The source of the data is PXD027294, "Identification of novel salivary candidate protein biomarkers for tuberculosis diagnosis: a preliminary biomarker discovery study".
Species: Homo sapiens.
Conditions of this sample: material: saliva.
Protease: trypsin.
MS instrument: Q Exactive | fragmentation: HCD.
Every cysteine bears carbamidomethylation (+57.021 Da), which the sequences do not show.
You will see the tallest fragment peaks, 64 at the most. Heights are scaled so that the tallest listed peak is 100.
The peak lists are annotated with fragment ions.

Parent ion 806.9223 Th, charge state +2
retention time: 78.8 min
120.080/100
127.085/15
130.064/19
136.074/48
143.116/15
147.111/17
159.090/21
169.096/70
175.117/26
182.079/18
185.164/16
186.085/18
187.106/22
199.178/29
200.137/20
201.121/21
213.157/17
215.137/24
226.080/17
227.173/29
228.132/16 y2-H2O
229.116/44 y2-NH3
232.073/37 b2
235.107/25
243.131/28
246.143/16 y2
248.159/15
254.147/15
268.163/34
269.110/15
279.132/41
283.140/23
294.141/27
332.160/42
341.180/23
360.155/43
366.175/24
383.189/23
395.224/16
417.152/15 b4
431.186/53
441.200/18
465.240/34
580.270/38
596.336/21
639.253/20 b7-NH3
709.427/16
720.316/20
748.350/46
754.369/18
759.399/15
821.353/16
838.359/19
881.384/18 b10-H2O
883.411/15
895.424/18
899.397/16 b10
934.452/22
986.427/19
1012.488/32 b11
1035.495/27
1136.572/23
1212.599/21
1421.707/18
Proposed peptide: ACANPAAGSVILLENL
Estimated probability: 80%
Alternatives: something else, 20%
Observed mass: 1611.830 Da